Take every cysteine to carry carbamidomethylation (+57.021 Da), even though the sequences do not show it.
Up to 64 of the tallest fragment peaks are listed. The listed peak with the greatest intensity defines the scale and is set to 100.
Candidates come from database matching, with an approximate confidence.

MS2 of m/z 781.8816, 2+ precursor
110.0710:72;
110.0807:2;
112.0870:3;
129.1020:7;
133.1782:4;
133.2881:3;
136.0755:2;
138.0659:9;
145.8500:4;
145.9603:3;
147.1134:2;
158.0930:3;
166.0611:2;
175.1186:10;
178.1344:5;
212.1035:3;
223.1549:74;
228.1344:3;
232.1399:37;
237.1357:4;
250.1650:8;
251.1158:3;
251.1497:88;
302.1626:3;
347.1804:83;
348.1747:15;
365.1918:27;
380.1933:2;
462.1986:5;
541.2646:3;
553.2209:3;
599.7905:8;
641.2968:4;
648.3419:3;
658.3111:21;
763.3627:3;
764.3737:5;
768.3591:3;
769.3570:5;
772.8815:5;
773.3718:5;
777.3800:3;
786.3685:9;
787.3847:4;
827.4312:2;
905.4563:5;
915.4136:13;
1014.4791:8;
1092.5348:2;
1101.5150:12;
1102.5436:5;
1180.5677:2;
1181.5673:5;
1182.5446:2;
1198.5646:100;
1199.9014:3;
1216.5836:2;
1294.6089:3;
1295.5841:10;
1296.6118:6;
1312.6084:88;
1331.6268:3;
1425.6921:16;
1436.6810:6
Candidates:
- HLNPSVEQPVDDGR, probability 99%
PTMs: none
Elemental formula: C65H103N21O24
Precursor error: +0.1 ppm
Matched intensity: 86%
Backbone bonds with an ion: 12 of 13
Stretches of unproven order: P9-V10
Fragment assignments:
- 1198.56: y11
- 1312.61: y12
- 251.15: b2
- 347.18: b3-18
- 223.15: a2
- 110.07: imm H
- 232.14: y2
- 365.19: b3
- 658.31: y6
- 1425.69: y13
- 915.41: y8
- 1101.52: y10
- 175.12: y1
- 1295.58: y12-17
- 786.37: y7
- 1014.48: y9
- 599.79: y11(2+)
- 772.88: parent-18(2+)
- 905.46: b8
- 769.36: y7-17
- 773.37: parent-17(2+)
- 462.20: y4
- 641.30: y6-17
- 1294.61: y12-18
- 228.13: internal-LN
- 212.10: internal-NP
- 648.34: b6
- 1331.63: b12
- 768.36: y7-18
- 777.38: b7
- 158.09: y1-17
- 112.09: imm R-17
- 1180.57: y11-18
- 380.19: b7-18(2+)
- 1216.58: b11

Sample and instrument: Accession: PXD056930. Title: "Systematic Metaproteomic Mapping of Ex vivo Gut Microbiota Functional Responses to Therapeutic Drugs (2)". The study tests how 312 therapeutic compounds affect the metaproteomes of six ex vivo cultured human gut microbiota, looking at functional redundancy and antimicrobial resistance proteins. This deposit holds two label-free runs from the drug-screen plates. Recorded for this sample: organism: human gut metagenome; material: feces (ex vivo cultured gut microbiota). The sample was digested using trypsin. Spectra from Orbitrap Exploris 480, fragmentation method HCD.